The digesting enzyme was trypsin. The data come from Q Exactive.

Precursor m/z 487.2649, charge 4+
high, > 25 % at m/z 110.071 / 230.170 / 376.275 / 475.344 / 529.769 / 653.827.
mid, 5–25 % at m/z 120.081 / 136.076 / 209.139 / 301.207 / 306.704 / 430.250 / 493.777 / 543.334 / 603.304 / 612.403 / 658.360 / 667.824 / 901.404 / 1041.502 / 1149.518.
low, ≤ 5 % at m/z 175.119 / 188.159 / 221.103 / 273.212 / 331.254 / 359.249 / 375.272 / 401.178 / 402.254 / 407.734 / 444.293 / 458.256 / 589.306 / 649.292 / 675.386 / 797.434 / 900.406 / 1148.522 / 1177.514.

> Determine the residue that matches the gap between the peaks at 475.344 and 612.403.
Measured gap 137.059 versus residue mass 137.059: a match to histidine (H).

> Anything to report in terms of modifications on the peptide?
Yes; a TMT 6/10/11-plex tag on the N-terminus and a TMT 6/10/11-plex tag on K12.

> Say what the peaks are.
imm(H) 110.071; imm(F) 120.081; whole tag 230.170; a1 273.212; b1 301.207; y3²⁺ 306.704; y1-NH3 359.249; y1 376.275; internal DRE 401.178; a2 402.254; b5²⁺ 407.734; b2 430.250; y2 475.344; b7²⁺ 529.769; b3 543.334; b8²⁺ 603.304; y3 612.403; b4 658.360; b9²⁺ 667.824; b5-NH3 797.434; b7-NH3 1041.502

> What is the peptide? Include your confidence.
1. [TMT6plex]-AELDREDFEHVK[TMT6plex] [99%]

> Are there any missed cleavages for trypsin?
Yes, 1: after R5.

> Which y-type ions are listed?
y1, y2 and y3.

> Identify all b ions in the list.
b1, b2, b3, b4, b5, b7, b8 and b9.

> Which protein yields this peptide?
Cadherin-1 (CDH1, P12830), residues 546 to 557.